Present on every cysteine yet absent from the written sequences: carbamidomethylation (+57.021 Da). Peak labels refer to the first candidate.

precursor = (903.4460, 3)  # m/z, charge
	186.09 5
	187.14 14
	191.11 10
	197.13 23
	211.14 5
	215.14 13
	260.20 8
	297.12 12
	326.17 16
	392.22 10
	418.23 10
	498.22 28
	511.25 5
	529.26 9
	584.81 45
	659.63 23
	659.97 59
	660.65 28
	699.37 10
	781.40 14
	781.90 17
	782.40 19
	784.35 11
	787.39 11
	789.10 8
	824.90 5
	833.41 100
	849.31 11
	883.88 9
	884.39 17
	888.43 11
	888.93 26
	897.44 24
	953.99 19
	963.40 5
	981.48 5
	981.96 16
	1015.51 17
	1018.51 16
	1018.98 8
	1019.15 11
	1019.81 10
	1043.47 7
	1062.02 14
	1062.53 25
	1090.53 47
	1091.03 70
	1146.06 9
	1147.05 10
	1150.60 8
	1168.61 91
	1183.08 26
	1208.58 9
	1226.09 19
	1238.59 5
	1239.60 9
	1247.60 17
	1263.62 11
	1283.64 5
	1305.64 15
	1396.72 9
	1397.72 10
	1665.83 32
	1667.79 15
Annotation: 186.09 (GQ internal), 187.14 (a2), 197.13 (b2-H2O), 211.14 (PL internal), 215.14 (b2), 326.17 (b3-H2O), 392.22 (y4), 498.22 (PGDLD internal), 511.25 (b5-H2O), 529.26 (b5), 584.81 (y11²⁺), 784.35 (b8-H2O), 824.90 (y16-NH3²⁺), 833.41 (y16²⁺), 888.43 (y17-H2O²⁺), 888.93 (y17-NH3²⁺), 897.44 (y17²⁺), 953.99 (y18²⁺), 1018.51 (y19²⁺), 1062.02 (y20²⁺), 1062.53 (y20²⁺+i), 1090.53 (y21²⁺), 1091.03 (y21²⁺+i), 1146.06 (y22-NH3²⁺), 1150.60 (y11-H2O), 1168.61 (y11), 1183.08 (y23²⁺), 1238.59 (y24-H2O²⁺), 1247.60 (y24²⁺), 1283.64 (y12), 1396.72 (y13), 1397.72 (y13+i), 1665.83 (y16)
Putative IDs:
  LTEGQGSEIQPGDLDPLSRGHETSGK | highly likely
Modified residues: none; Formula: C112H182N34O44; Precursor mass error: +4.2 ppm; Precursor neutral mass: 2707.316 Da; Order not shown by the fragments: L1-T2, G4-Q5, P11-D13, P16-E22, T23-K26

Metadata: The origin of the sample is Homo sapiens. Sample details: strain: U2OS; treatment: hydroxyurea; time: 2 h; extract: His10-SUMO-2 conjugate purification (denaturing). The digesting enzyme was trypsin. The method of fragmentation was HCD.